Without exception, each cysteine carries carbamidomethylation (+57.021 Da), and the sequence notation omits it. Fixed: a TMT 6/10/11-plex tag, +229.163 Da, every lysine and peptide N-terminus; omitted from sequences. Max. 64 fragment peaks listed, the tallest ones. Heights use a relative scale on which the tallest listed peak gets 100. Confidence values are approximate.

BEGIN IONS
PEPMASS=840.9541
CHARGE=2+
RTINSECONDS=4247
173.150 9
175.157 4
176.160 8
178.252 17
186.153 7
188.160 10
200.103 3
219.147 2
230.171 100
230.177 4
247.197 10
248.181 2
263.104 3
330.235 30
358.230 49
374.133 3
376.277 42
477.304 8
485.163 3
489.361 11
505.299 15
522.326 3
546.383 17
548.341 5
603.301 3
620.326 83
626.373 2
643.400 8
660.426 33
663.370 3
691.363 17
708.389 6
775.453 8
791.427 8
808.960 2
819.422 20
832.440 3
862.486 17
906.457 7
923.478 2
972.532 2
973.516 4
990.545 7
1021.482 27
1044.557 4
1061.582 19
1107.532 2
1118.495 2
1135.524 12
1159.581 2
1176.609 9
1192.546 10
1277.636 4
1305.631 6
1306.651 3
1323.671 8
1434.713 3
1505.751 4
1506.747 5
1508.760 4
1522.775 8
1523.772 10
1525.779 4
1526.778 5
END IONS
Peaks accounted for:
376.277: y1 +K
489.361: y2 +L
546.383: y3 +G
660.426: y4 +N
775.453: y5 +D
862.486: y6 +S
990.545: y7 +Q
1061.582: y8 +A
1176.609: y9 +D
1323.671: y10 +F
358.230: b1 +Q
505.299: b2 +F
620.326: b3 +D
691.363: b4 +A
819.422: b5 +Q
906.457: b6 +S
1021.482: b7 +D
1135.524: b8 +N
1192.546: b9 +G
1305.631: b10 +L
643.400: y4-NH3
972.532: y7-H2O
973.516: y7-NH3
1044.557: y8-NH3
1159.581: y9-NH3
1306.651: y10-NH3
603.301: b3-NH3
1118.495: b8-NH3
330.235: a1
477.304: a2
663.370: a4
791.427: a5
1107.532: a8
1277.636: a10
832.440: precursor-NH3^2
200.103: int AQ
263.104: int FD
374.133: int SDNG
230.171: whole tag
Proposed sequence: QFDAQSDNGLK
Confidence: confident, 99%
Mods: only the fixed ones | Calculated monoisotopic mass: 1679.8884 Da | Explained intensity: 81% | Bond coverage: 10 of 10 | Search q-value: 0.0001 | Protein match: DUF1156 domain-containing protein (Dhaf_0638, B8FV57) | Organism: Desulfitobacterium hafniense | Precursor neutral mass: 1679.894 Da

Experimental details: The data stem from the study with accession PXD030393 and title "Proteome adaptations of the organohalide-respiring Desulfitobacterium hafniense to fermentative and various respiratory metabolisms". The analysed material came from Desulfitobacterium hafniense DCB-2. Sample conditions: strain: DCB-2; material: cells; extract: OFF-Gel peptide fraction; fraction: 01. Digestion protease: trypsin. Acquisition: HCD on Orbitrap Fusion Lumos.